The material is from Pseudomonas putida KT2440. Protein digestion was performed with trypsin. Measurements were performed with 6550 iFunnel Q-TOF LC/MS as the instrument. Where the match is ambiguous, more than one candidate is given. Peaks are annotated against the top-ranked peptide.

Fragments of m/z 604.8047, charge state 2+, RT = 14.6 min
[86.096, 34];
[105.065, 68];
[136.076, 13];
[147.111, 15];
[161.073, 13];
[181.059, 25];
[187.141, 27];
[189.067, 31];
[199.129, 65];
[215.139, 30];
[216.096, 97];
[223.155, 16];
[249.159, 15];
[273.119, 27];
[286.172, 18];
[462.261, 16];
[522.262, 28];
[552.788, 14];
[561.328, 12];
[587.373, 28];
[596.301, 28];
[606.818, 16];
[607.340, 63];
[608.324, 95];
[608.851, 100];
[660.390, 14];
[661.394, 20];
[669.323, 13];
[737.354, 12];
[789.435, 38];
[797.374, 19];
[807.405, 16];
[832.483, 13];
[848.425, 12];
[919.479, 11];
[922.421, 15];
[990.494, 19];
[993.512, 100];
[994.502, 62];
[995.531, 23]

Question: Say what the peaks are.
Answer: 147.11 = y1 +K, 462.26 = y4 +DLS, 561.33 = y5 +V, 660.39 = y6 +V, 789.44 = y7 +E, 993.51 = y9 +GF, 216.10 = b2 +SQ, 273.12 = b3 +G, 919.48 = y8-NH3, 552.79 = y10-NH3²⁺, 596.30 = precursor-NH3²⁺, 86.10 = imm. L/I

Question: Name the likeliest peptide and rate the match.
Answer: SQGFEVVDLSK
Estimated confidence: almost certain, 99%

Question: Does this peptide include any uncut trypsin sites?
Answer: Zero.

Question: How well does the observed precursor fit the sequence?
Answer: The calculated m/z is 604.8115, so the error is -11.3 ppm.

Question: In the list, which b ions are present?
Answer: b2 and b3.